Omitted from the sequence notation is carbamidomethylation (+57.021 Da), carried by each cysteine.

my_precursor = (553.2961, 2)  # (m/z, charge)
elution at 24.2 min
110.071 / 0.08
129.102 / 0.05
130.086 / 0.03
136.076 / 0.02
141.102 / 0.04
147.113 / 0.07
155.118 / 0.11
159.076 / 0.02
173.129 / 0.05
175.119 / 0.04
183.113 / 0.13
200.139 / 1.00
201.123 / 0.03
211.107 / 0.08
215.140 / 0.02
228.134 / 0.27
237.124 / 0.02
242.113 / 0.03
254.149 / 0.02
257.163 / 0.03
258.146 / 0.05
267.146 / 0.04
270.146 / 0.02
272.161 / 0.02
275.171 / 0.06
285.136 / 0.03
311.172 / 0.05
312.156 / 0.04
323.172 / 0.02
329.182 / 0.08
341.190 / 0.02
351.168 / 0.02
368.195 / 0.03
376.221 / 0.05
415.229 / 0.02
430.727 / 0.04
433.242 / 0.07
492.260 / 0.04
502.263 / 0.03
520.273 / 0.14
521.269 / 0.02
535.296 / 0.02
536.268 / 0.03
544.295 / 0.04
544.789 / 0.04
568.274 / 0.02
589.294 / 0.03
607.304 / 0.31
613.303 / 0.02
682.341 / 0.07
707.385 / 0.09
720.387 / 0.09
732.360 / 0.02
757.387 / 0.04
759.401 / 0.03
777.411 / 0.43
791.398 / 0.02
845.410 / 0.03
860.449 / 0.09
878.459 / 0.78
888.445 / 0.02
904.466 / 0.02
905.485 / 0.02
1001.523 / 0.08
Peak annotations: 147.113 y1, 275.171 y2, 376.221 y3, 433.242 y4, 520.273 y5, 607.304 y6, 720.387 y7, 777.411 y8, 878.459 y9, 228.134 b2, 329.182 b3, 129.102 y1-18, 130.086 y1-17, 257.163 y2-18, 258.146 y2-17, 415.229 y4-18, 502.263 y5-18, 589.294 y6-18, 759.401 y8-18, 860.449 y9-18, 430.727 y9-18^2+, 211.107 b2-17, 311.172 b3-18, 312.156 b3-17, 368.195 b4-18, 200.139 a2, 544.295 precursor-18^2+, 159.076 TG internal, 173.129 LS-28 internal, 183.113 LS-18 internal, 201.123 LS internal, 215.140 LT internal, 254.149 LTG-18 internal, 272.161 LTG internal
Proposed sequence: NLTGLSSGTQK
Match confidence: 99%
Next best: none close
Mods: none
Elemental formula: C45H80N14O18
Precursor mass error: +0.1 ppm
Backbone bonds with an ion: 9 of 10
Order not shown by the fragments: N1-L2

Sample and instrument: Fragmentation was carried out by HCD. Material: synthetic peptides.